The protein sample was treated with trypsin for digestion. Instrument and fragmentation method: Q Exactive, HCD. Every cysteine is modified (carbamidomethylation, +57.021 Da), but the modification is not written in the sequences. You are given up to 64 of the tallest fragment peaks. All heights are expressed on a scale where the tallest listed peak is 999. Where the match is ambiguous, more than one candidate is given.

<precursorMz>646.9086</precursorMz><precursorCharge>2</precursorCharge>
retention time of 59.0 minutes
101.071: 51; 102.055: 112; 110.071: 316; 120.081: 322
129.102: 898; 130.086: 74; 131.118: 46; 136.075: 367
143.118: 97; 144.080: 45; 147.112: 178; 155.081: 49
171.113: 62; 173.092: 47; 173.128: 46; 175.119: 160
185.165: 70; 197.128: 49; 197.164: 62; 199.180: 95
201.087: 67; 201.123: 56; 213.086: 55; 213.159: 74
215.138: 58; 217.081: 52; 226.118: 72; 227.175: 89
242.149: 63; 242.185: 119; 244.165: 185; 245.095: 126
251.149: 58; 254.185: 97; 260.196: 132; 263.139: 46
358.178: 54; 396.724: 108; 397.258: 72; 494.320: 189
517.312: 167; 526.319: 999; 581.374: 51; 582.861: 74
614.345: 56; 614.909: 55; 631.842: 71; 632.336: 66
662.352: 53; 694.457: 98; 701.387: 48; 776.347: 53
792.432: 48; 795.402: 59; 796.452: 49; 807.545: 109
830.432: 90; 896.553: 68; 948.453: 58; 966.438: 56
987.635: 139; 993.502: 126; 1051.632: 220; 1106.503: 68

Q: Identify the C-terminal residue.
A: K, that is, lysine.

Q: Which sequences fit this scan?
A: KLPM[+15.9949]ILALHLK
Confidence: very high, 99%

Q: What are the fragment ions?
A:
- y1 +K, 147.112
- y2 +L, 260.196
- y3 +H, 397.258
- y5 +AL, 581.374
- y6 +L, 694.457
- y7 +I, 807.545
- y9 +PM[+15.9949], 1051.632
- y9^2, 526.319
- y10^2 +L, 582.861
- b2 +KL, 242.185
- b8, 896.553
- b9^2 +H, 517.312
- y1-18, 129.102
- y1-17, 130.086
- y9-64, 987.635
- y9-64^2, 494.320
- precursor-64^2, 614.909
- internal LPM[+15.9949], 358.178
- imm H, 110.071

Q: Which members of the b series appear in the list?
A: b2, b8 and b9.

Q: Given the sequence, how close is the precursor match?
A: The calculated m/z equals 646.9098; accordingly, the error equals -1.8 ppm.

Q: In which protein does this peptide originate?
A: Ubiquitin carboxyl-terminal hydrolase 12 (USP12, O75317), residues 250 to 260; the same sequence is also encoded elsewhere (other genes: 1).